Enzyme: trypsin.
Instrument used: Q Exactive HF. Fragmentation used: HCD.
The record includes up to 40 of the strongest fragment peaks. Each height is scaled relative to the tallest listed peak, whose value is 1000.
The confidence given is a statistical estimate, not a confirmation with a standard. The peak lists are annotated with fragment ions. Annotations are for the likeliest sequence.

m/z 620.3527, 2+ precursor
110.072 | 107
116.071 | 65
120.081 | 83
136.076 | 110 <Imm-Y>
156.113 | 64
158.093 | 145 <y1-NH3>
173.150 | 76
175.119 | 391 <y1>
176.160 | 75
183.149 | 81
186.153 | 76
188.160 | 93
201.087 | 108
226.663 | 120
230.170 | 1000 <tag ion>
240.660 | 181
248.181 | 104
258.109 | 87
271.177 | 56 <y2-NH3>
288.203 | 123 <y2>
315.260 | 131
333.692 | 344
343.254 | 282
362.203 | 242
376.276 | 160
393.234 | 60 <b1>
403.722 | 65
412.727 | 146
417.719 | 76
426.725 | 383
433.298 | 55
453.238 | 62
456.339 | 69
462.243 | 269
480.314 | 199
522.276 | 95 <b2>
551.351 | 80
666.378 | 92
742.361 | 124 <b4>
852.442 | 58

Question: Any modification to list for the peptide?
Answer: Yes, report a TMT 6/10/11-plex tag on the N-terminus.

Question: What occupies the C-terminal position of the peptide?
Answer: Arginine [R].

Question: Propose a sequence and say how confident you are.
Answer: (+229.16)-YEYGPILR
Estimated confidence: confident, 99%

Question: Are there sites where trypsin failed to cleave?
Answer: None.